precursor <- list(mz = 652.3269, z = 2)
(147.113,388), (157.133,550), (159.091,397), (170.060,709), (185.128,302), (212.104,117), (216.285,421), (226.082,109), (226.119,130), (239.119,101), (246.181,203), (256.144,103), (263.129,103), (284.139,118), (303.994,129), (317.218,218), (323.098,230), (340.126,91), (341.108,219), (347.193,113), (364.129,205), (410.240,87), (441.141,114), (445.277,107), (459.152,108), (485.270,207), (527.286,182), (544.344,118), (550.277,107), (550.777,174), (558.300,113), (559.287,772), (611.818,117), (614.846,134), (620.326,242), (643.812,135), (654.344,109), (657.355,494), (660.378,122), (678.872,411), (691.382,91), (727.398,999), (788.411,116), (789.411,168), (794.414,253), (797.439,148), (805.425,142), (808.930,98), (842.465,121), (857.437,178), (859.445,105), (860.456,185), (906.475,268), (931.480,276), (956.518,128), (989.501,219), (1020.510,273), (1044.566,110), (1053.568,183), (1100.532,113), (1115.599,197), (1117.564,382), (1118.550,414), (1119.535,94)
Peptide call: WPNTNM(+15.99)VQAVK
Confidence in the match: 99%
Modifications: oxidation on M6
Chemical formula: C57H90N16O17S
Precursor error: +0.1 ppm
Bond coverage: 10 of 10
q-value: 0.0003
Organism: Danio rerio
Measured neutral mass: 1302.639 Da
Order not fixed by the main ion series: none
Ion assignments:
147.113,y1
159.091,imm W
246.181,y2
256.144,a2
284.139,b2
317.218,y3
445.277,y4
527.286,y10-CH4SO 2+
544.344,y5
550.277,y10-H2O 2+
550.777,y10-NH3 2+
559.287,y10 2+
620.326,prec-CH4SO 2+
643.812,prec-NH3 2+
691.382,y6
805.425,y7
906.475,y8
956.518,y9-CH4SO
1020.510,y9
1053.568,y10-CH4SO
1100.532,y10-NH3
1117.564,y10

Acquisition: The sample is from Danio rerio. Experimental condition: material: photoreceptor outer segments (retina); genotype: wild type sibling; time: adult, 5 months; extract: sucrose gradient enriched outer segments. The peptides result from digestion with trypsin. Acquisition details: instrument Q Exactive HF, fragmentation HCD.